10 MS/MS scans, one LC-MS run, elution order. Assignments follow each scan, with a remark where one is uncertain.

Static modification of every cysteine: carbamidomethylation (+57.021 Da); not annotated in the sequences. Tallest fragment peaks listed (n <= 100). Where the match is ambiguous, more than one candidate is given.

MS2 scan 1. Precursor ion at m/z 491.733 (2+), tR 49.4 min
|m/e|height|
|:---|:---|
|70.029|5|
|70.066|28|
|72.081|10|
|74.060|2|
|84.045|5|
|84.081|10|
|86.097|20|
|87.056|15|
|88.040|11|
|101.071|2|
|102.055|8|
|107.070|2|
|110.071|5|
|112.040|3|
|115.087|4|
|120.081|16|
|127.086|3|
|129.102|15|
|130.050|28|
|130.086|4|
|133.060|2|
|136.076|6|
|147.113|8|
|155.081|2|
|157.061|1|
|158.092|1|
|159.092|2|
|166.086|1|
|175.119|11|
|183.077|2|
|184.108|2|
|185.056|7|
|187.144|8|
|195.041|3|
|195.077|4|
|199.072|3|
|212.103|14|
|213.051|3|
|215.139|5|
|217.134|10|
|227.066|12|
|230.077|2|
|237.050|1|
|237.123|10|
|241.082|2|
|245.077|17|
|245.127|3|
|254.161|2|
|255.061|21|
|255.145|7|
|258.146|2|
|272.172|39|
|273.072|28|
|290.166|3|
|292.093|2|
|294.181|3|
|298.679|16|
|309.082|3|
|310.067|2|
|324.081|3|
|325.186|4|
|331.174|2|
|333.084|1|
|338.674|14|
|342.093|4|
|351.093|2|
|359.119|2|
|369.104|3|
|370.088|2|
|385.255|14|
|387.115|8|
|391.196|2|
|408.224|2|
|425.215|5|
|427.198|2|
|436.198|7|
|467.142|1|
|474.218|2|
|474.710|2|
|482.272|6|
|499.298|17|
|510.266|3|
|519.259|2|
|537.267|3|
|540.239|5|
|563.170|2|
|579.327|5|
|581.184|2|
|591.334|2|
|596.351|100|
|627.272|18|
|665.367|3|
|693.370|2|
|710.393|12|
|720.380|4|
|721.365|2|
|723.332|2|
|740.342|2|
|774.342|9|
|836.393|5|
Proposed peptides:
1. (+42.01)-DDNPNLPR [favoured]
Marked peaks:
70.066 immonium P
86.097 immonium L/I
87.056 immonium N
88.040 immonium D
130.050 a1
158.092 y1-NH3
175.119 y1
184.108 internal-NP-CO
212.103 internal-NP
230.077 internal-DN
245.077 a2
254.161 y2-H2O
255.061 b2-H2O
255.145 y2-NH3
272.172 y2
273.072 b2
290.166 y5-NH3^2+
298.679 y5^2+
325.186 internal-PNL
359.119 a3
369.104 b3-H2O
370.088 b3-NH3
385.255 y3
387.115 b3
467.142 b4-NH3
482.272 y4-NH3
499.298 y4
579.327 y5-NH3
581.184 b5-NH3
596.351 y5
693.370 y6-NH3
710.393 y6

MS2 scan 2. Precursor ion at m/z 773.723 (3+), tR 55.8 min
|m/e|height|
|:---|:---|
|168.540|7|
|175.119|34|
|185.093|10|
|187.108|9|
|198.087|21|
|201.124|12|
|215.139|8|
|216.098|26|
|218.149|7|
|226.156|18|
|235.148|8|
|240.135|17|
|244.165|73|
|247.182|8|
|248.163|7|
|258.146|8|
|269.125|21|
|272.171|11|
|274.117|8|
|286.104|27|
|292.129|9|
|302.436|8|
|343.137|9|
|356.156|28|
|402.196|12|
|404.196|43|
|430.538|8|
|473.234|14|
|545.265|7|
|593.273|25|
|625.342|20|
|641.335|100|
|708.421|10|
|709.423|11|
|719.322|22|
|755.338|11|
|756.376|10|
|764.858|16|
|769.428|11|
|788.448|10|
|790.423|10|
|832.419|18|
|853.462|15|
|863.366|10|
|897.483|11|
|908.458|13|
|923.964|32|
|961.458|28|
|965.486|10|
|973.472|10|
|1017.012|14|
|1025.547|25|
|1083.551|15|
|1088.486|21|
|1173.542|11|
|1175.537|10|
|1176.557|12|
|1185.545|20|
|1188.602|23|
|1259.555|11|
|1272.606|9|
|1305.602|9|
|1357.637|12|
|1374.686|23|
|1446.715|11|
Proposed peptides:
1. ASQSVSSNLAWYQQKP(+15.99)GQAPR [favoured]
Marked peaks:
175.119 y1
269.125 b3-H2O
272.171 y2
356.156 b4-H2O
402.196 internal-SQSV
473.234 b5
641.335 y6
769.428 y7
897.483 y8
923.964 y16^2+
1017.012 y18^2+
1025.547 y9
1188.602 y10
1374.686 y11

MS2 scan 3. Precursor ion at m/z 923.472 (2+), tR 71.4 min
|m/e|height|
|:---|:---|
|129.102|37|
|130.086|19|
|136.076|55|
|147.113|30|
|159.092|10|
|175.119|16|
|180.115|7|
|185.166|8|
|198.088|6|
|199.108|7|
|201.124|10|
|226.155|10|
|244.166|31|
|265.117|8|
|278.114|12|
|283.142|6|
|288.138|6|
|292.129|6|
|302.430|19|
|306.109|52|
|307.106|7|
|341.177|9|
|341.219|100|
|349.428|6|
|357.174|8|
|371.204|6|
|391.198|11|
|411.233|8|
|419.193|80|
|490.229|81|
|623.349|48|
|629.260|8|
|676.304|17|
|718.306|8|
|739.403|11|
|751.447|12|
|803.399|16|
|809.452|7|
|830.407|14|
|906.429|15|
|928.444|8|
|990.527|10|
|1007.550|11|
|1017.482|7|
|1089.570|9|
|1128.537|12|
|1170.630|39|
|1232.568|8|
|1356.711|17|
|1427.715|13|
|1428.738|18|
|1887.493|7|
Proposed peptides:
1. (+27.99)-NYLAWYQQKPGQPPK [probable]
Elemental formula: C87H124N22O23
Marked peaks:
129.102 y1-H2O
130.086 y1-NH3
136.076 immonium Y
147.113 y1
159.092 immonium W
226.155 y2-H2O
244.166 y2
278.114 a2
283.142 internal-PGQ
292.129 internal-YQ
306.109 b2
341.219 y3
391.198 a3
411.233 internal-QKPG
419.193 b3
490.229 b4
623.349 y6
676.304 b5
751.447 y7
990.527 y9-NH3
1007.550 y9
1170.630 y10
1356.711 y11

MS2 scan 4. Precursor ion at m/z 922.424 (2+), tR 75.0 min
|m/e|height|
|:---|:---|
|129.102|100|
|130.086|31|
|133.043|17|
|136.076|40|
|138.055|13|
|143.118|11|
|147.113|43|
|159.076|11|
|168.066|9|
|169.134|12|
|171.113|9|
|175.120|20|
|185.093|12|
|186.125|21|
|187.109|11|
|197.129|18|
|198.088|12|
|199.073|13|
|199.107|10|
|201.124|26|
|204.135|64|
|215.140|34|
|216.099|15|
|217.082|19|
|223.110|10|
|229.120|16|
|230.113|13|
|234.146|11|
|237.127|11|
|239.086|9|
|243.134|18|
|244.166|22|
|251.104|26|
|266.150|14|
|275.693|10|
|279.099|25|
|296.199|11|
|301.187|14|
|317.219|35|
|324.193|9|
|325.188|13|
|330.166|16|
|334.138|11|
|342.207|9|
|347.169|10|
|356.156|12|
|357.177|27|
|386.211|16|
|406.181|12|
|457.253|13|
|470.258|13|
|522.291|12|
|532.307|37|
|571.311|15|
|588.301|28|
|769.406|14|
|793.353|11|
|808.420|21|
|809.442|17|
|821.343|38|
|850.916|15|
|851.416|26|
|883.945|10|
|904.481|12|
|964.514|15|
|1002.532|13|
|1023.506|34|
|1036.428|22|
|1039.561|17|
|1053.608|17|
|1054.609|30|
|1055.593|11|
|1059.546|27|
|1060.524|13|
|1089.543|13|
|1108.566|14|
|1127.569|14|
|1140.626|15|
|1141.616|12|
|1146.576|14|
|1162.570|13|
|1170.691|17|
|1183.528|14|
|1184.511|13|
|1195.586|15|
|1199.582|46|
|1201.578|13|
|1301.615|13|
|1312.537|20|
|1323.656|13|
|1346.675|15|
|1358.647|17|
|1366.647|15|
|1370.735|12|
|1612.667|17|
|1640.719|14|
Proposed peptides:
1. (+27.99)-DSGRDYVSQFEGSALGK [outside chance]
Marked peaks:
129.102 y1-H2O
130.086 y1-NH3
136.076 immonium Y
147.113 y1
186.125 y2-H2O
187.109 y2-NH3
198.088 internal-GSA-H2O
204.135 y2
216.099 internal-GSA
317.219 y3
334.138 internal-FEG
532.307 y6
793.353 a7
808.420 y8
821.343 b7
850.916 y16^2+
851.416 y16^2+ isotope
1023.506 y10
1036.428 b9
1312.537 b11
1640.719 b15

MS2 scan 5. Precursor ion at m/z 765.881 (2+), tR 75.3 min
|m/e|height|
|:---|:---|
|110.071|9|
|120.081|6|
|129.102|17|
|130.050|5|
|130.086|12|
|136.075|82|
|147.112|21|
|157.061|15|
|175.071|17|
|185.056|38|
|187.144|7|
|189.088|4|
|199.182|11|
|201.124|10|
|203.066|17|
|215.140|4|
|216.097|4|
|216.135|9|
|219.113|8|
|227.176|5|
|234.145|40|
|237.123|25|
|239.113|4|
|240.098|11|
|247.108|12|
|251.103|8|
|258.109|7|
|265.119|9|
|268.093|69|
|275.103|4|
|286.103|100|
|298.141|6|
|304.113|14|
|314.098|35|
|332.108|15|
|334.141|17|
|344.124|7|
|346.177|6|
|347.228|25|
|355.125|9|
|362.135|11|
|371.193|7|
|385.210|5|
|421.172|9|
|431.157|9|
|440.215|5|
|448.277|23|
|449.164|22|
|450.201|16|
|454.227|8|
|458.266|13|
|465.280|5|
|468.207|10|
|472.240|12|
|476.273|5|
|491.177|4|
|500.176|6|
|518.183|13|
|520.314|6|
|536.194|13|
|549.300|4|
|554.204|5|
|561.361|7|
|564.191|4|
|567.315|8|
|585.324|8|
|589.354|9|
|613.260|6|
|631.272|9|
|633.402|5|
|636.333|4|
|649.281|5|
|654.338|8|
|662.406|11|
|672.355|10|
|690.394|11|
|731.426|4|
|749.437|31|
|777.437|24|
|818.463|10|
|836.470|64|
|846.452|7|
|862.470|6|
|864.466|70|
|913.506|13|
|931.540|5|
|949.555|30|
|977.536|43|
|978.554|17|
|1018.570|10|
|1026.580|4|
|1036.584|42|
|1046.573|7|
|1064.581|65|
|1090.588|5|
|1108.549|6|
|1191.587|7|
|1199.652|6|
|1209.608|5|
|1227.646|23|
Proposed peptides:
1. DSTYSLS(+27.99)STLTLSK [uncertain]
2. DSTYS(+27.99)LSSTLTLSK [outside chance]
3. DSTYSLSS(+27.99)TLTLSK [outside chance]
Too few site-determining ions to place the modification firmly.
Marked peaks (first sequence):
129.102 y1-H2O
130.086 y1-NH3
136.075 immonium Y
147.112 y1
175.071 a2
185.056 b2-H2O
187.144 internal-TL-CO
189.088 internal-ST
201.124 internal-SL
203.066 b2
215.140 internal-TL
216.135 y2-H2O
234.145 y2
237.123 internal-TY-CO
247.108 internal-TY-H2O
251.103 internal-YS
265.119 internal-TY
286.103 b3-H2O
304.113 b3
347.228 y3
448.277 y4
449.164 b4-H2O
536.194 b5-H2O
554.204 b5
561.361 y5
649.281 b6-H2O
662.406 y6
731.426 y7-H2O
749.437 y7
846.452 y8-H2O
864.466 y8
1046.573 y10-H2O
1064.581 y10
1227.646 y11

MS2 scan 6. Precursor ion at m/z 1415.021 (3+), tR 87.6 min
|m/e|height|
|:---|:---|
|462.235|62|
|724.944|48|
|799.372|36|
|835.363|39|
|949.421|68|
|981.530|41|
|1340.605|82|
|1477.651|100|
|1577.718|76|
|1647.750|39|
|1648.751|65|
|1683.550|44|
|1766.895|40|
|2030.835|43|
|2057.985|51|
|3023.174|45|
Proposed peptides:
1. LKHLIVTPSGCGEQN(+0.98)M(+15.99)IGMTPTVIAVHYLDETEQWEK via the M+1 peak [outside chance]
2. LKHLIVTPSGCGEQ(+0.98)NM(+15.99)IGMTPTVIAVHYLDETEQWEK via the M+1 peak [outside chance]
3. LKHLIVTPSGCGEQNM(+15.99)IGMTPTVIAVHYLDETEQWEK via the M+2 peak [outside chance]
4. LKHLIVTPSGCGEQNMIGM(+15.99)TPTVIAVHYLDETEQWEK via the M+2 peak [outside chance]
Marked peaks (first sequence):
462.235 y3
949.421 y7
1340.605 y10
1477.651 y11
1647.750 y13
1648.751 y13 isotope
2057.985 y17

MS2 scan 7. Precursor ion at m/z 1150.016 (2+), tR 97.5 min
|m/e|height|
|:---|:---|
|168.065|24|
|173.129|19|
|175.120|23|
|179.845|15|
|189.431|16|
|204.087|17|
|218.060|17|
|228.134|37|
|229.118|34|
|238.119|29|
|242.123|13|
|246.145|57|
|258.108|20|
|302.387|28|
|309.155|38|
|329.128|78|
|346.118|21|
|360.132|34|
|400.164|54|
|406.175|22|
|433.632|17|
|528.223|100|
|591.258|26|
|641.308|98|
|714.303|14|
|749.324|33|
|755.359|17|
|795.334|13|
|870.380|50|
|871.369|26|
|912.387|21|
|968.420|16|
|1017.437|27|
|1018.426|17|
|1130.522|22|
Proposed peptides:
1. (+26.02)-AACAQLNDFLQEYGTQGCQV [probable]
Marked peaks:
218.060 internal-GC
228.134 y2-H2O
229.118 y2-NH3
246.145 y2
258.108 internal-QE
329.128 b3
346.118 internal-QGC
360.132 internal-CAQ
400.164 b4
406.175 y3
528.223 b5
591.258 y5
641.308 b6
749.324 y7
755.359 b7
870.380 b8
912.387 y8
1017.437 b9
1130.522 b10

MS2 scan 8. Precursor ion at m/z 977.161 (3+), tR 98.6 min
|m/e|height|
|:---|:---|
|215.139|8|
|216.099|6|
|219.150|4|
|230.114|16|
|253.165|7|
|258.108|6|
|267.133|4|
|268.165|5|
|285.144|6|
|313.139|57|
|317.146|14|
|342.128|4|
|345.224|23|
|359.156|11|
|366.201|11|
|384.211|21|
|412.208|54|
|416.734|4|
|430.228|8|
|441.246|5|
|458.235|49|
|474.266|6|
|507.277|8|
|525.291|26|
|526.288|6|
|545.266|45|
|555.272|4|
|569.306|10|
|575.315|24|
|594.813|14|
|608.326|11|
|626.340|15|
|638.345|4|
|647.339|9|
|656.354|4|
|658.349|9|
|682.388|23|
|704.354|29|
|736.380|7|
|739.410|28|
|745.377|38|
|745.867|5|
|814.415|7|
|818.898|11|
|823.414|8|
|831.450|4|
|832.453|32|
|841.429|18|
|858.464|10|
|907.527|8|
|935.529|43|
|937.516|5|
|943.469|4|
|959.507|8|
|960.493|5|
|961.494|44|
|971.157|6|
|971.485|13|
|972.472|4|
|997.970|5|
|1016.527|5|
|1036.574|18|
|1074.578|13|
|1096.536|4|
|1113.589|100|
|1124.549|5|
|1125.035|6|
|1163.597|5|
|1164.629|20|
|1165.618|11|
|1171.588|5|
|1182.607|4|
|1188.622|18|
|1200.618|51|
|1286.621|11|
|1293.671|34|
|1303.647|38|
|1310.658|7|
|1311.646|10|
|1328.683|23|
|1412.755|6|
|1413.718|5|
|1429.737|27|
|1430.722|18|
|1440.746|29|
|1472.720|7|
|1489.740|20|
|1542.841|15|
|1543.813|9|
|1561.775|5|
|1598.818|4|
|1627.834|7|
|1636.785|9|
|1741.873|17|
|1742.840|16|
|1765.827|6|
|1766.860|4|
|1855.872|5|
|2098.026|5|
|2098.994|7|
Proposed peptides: no peptide assigned

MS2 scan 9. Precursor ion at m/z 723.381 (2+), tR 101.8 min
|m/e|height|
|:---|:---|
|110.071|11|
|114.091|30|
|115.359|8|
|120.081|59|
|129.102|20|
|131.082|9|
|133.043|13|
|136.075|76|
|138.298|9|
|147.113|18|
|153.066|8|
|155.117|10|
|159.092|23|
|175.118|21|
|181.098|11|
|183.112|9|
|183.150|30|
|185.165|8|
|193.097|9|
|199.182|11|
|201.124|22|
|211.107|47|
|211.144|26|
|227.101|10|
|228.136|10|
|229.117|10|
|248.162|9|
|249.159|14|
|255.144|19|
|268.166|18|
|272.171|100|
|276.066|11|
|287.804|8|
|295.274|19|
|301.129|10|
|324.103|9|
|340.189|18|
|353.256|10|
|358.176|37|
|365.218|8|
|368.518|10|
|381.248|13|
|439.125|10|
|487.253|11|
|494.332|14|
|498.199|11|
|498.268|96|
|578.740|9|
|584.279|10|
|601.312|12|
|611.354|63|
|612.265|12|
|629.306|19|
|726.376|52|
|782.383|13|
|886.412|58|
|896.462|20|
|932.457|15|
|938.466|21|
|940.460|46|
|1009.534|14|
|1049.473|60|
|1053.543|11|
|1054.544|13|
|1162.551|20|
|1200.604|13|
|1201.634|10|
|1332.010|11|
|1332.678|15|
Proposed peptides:
1. IGLLYCDLPEPR [probable]
Elemental formula: C65H104N16O19S | Termini: one end was not made by the enzyme
Marked peaks:
133.043 immonium C(cam)
136.075 immonium Y
175.118 y1
255.144 y2-NH3
272.171 y2
340.189 internal-LPE
439.125 internal-YCD
498.268 y4
611.354 y5
726.376 y6
886.412 y7
1049.473 y8
1162.551 y9
1332.678 y11

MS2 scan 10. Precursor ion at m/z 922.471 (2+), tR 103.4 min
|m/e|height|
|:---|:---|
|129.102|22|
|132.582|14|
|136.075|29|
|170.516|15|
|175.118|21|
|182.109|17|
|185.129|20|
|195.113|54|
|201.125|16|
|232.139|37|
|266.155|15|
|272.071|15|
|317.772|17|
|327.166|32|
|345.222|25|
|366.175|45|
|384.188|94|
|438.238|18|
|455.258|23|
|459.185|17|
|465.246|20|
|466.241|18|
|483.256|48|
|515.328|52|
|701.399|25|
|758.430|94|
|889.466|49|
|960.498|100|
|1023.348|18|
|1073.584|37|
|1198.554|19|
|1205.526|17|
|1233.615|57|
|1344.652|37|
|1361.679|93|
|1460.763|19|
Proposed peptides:
1. (+42.01)-LGNGVQCLAMGWGLLGR [probable]
Elemental formula: C80H130N24O22S2
Marked peaks:
175.118 y1
185.129 a2
195.113 b2-H2O
232.139 y2
327.166 b3
345.222 y3
366.175 b4-H2O
384.188 b4
455.258 a5
465.246 b5-H2O
483.256 b5
515.328 y5
701.399 y6
758.430 y7
889.466 y8
960.498 y9
1073.584 y10
1233.615 y11
1344.652 y12-NH3
1361.679 y12
1460.763 y13

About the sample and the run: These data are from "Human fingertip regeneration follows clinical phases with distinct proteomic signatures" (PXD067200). organism=Homo sapiens. Sample details: material: wound fluid; clinical group: fingertip amputation wound; treatment: silicone finger cap. The proteins had been digested by trypsin. The spectra were recorded on Q Exactive HF.